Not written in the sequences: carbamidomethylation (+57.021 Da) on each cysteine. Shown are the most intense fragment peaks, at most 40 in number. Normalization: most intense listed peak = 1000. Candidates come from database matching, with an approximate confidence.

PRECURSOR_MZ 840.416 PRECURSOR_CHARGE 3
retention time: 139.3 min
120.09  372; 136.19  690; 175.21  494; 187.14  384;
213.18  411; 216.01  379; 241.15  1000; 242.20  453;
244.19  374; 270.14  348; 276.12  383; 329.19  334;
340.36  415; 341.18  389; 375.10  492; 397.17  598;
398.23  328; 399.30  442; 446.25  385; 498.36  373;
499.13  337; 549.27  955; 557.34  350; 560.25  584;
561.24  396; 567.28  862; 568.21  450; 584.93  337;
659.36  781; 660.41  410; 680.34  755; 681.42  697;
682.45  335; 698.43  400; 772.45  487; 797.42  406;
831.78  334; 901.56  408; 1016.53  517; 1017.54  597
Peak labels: 175.21 y1, 213.18 a2, 241.15 b2, 276.12 y2, 375.10 y3, 399.30 b4, 446.25 y4, 698.43 b7, 797.42 b8 or y15++, 1017.54 y19++
Best hit: (+26)-VDTGSVLVESAGETM(ox)NNIVDAVTR - strong, 85%
Modified residues: an acetaldehyde adduct on the N-terminus and oxidation on M15 | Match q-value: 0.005 | Neutral mass: 2518.226 Da

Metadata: The sample: organism: Salmonella enterica serovar Typhimurium; material: cells; medium: M9CA medium with glucose. Digest: trypsin. Analysis was carried out on Orbitrap Fusion Lumos. Expect fragment mass errors of up to 0.5 m/z.